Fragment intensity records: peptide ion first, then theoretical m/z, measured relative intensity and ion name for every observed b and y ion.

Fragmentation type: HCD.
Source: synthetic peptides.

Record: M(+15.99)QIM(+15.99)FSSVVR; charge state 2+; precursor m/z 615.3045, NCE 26
mass=1082.566, height=7 (y9)
mass=1055.490, height=3 (b9)
mass=956.422, height=2 (b8)
mass=954.508, height=87 (y8)
mass=841.424, height=100 (y7)
mass=770.321, height=2 (b6)
mass=694.388, height=55 (y6)
mass=683.289, height=5 (b5)
mass=547.320, height=41 (y5)
mass=541.787, height=4 (y9²⁺)
mass=536.221, height=13 (b4)
mass=477.758, height=13 (y8²⁺)
mass=460.288, height=15 (y4)
mass=421.215, height=5 (y7²⁺)
mass=389.185, height=50 (b3)
mass=373.256, height=5 (y3)
mass=276.101, height=69 (b2)
mass=274.187, height=12 (y2)
mass=175.119, height=17 (y1)

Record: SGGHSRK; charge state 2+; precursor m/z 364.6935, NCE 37
mass=641.348, height=20 (y6)
mass=584.326, height=24 (y5)
mass=527.305, height=21 (y4)
mass=426.173, height=4 (b5)
mass=390.246, height=100 (y3)
mass=339.141, height=11 (b4)
mass=321.178, height=34 (y6²⁺)
mass=303.214, height=9 (y2)
mass=292.667, height=25 (y5²⁺)
mass=291.641, height=10 (b6²⁺)
mass=264.156, height=72 (y4²⁺)
mass=202.082, height=5 (b3)
mass=147.113, height=37 (y1)
mass=145.061, height=44 (b2)

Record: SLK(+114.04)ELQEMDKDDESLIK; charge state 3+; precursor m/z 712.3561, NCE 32
mass=1563.757, height=11 (y13)
mass=1450.673, height=9 (y12)
mass=1322.614, height=34 (y11)
mass=1193.572, height=32 (y10)
mass=1062.531, height=39 (y9)
mass=967.972, height=84 (y15²⁺)
mass=947.504, height=34 (y8)
mass=942.489, height=9 (b7)
mass=881.894, height=11 (b14²⁺)
mass=846.903, height=100 (y14²⁺)
mass=838.378, height=51 (b13²⁺)
mass=819.409, height=55 (y7)
mass=782.382, height=57 (y13²⁺)
mass=773.856, height=10 (b12²⁺)
mass=725.840, height=23 (y12²⁺)
mass=704.383, height=23 (y6)
mass=685.388, height=11 (b5)
mass=661.811, height=14 (y11²⁺)
mass=597.290, height=16 (y10²⁺)
mass=589.356, height=26 (y5)
mass=572.304, height=19 (b4)
mass=531.769, height=9 (y9²⁺)
mass=474.256, height=15 (y8²⁺)
mass=460.313, height=26 (y4)
mass=443.261, height=73 (b3)
mass=373.281, height=9 (y3)
mass=260.197, height=58 (y2)
mass=201.123, height=50 (b2)
mass=187.144, height=4 (y3²⁺)
mass=147.113, height=90 (y1)

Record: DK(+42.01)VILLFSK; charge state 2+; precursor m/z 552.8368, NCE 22
mass=958.561, height=2 (b8)
mass=871.529, height=5 (b7)
mass=819.534, height=100 (y7)
mass=724.460, height=9 (b6)
mass=720.465, height=79 (y6)
mass=611.376, height=10 (b5)
mass=607.381, height=31 (y5)
mass=498.292, height=15 (b4)
mass=495.323, height=8 (y8²⁺)
mass=494.297, height=17 (y4)
mass=385.208, height=57 (b3)
mass=381.213, height=19 (y3)
mass=286.140, height=92 (b2)
mass=234.145, height=13 (y2)
mass=147.113, height=3 (y1)

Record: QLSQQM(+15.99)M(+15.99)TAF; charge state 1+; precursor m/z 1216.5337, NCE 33
mass=732.334, height=34 (b6)
mass=632.242, height=47 (y5)
mass=585.299, height=53 (b5)
mass=485.206, height=18 (y4)
mass=457.241, height=100 (b4)
mass=329.182, height=79 (b3)
mass=242.150, height=66 (b2)
mass=166.086, height=18 (y1)

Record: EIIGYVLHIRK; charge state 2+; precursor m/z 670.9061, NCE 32
mass=1098.678, height=51 (y9)
mass=985.594, height=100 (y8)
mass=928.573, height=23 (y7)
mass=925.514, height=3 (b8)
mass=788.455, height=2 (b7)
mass=765.509, height=40 (y6)
mass=675.371, height=5 (b6)
mass=666.441, height=50 (y5)
mass=606.385, height=6 (y10²⁺)
mass=597.853, height=7 (b10²⁺)
mass=576.303, height=5 (b5)
mass=553.357, height=36 (y4)
mass=549.843, height=58 (y9²⁺)
mass=493.301, height=33 (y8²⁺)
mass=464.790, height=8 (y7²⁺)
mass=416.298, height=14 (y3)
mass=413.239, height=9 (b4)
mass=383.258, height=6 (y6²⁺)
mass=356.218, height=4 (b3)
mass=333.724, height=2 (y5²⁺)
mass=303.214, height=13 (y2)
mass=243.134, height=60 (b2)
mass=147.113, height=3 (y1)

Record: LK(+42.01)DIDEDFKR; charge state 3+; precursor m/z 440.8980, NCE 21
mass=922.463, height=1 (y7)
mass=871.404, height=3 (b7)
mass=809.379, height=7 (y6)
mass=756.377, height=1 (b6)
mass=694.352, height=3 (y5)
mass=627.335, height=10 (b5)
mass=604.301, height=61 (y9²⁺)
mass=565.309, height=6 (y4)
mass=519.249, height=100 (y8²⁺)
mass=512.308, height=4 (b4)
mass=461.735, height=11 (y7²⁺)
mass=450.282, height=6 (y3)
mass=405.193, height=7 (y6²⁺)
mass=399.224, height=8 (b3)
mass=347.680, height=23 (y5²⁺)
mass=303.214, height=3 (y2)
mass=284.197, height=21 (b2)
mass=283.158, height=7 (y4²⁺)
mass=225.645, height=24 (y3²⁺)
mass=175.119, height=3 (y1)

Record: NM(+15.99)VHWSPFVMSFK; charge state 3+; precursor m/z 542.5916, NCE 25
mass=1128.555, height=8 (y9)
mass=1015.445, height=19 (b8)
mass=942.475, height=13 (y8)
mass=855.443, height=72 (y7)
mass=771.324, height=42 (b6)
mass=758.391, height=38 (y6)
mass=756.362, height=12 (y12²⁺)
mass=684.292, height=6 (b5)
mass=682.845, height=26 (y11²⁺)
mass=633.310, height=7 (y10²⁺)
mass=611.322, height=94 (y5)
mass=557.761, height=6 (b9²⁺)
mass=512.254, height=79 (y4)
mass=508.226, height=9 (b8²⁺)
mass=498.213, height=18 (b4)
mass=471.741, height=3 (y8²⁺)
mass=434.692, height=21 (b7²⁺)
mass=428.225, height=100 (y7²⁺)
mass=386.166, height=30 (b6²⁺)
mass=381.213, height=27 (y3)
mass=342.650, height=8 (b5²⁺)
mass=306.165, height=9 (y5²⁺)
mass=294.181, height=7 (y2)
mass=262.086, height=16 (b2)
mass=147.113, height=12 (y1)

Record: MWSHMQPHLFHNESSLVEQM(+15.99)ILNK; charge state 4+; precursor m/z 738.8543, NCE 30
mass=1295.581, height=8 (b10)
mass=1095.996, height=29 (b18²⁺)
mass=1031.475, height=33 (b17²⁺)
mass=990.529, height=47 (y8)
mass=981.941, height=61 (b16²⁺)
mass=925.398, height=63 (b15²⁺)
mass=891.460, height=100 (y7)
mass=881.883, height=12 (b14²⁺)
mass=838.366, height=20 (b13²⁺)
mass=801.317, height=31 (b6)
mass=773.845, height=22 (b12²⁺)
mass=762.418, height=45 (y6)
mass=716.824, height=10 (b11²⁺)
mass=634.359, height=29 (y5)
mass=617.268, height=33 (b15³⁺)
mass=588.257, height=37 (b14³⁺)
mass=559.247, height=12 (b13³⁺)
mass=518.218, height=8 (b8²⁺)
mass=487.324, height=22 (y4)
mass=374.240, height=12 (y3)
mass=318.127, height=12 (b2)
mass=261.156, height=39 (y2)
mass=147.113, height=29 (y1)